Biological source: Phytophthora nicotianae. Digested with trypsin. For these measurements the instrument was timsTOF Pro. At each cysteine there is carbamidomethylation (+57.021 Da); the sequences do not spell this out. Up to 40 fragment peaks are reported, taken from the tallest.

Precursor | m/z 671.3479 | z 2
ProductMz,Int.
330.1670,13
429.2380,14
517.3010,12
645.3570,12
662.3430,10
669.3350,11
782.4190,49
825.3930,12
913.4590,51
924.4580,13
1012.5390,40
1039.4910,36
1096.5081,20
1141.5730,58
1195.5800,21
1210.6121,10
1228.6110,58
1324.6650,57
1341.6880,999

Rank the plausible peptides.
1. LSEVMHQVDGVK - 0.99

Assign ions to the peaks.
- y5+, 517.30
- y6+, 645.36
- y7+, 782.42
- y8+, 913.46
- y9+, 1012.54
- y10+, 1141.57
- y11+, 1228.61
- b3+, 330.17
- b4+, 429.24
- b7+, 825.39
- b8+, 924.46
- b9+, 1039.49
- b10+, 1096.51
- b11+, 1195.58
- parent-H2O++, 662.34
- parent+, 1341.69

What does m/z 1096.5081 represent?
m/z: 1096.5081 | Ion: b10+ | Description: the first 10 residues (LSEVMHQVDG), charge 1+

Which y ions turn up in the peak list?
y5, y6, y7, y8, y9, y10 and y11.

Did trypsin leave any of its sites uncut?
Count: 0.

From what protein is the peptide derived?
V-SNARE coiled-coil homology domain-containing protein (L915_05672, W2H613), residues 159 to 170; it is shared, with other genes numbering 3.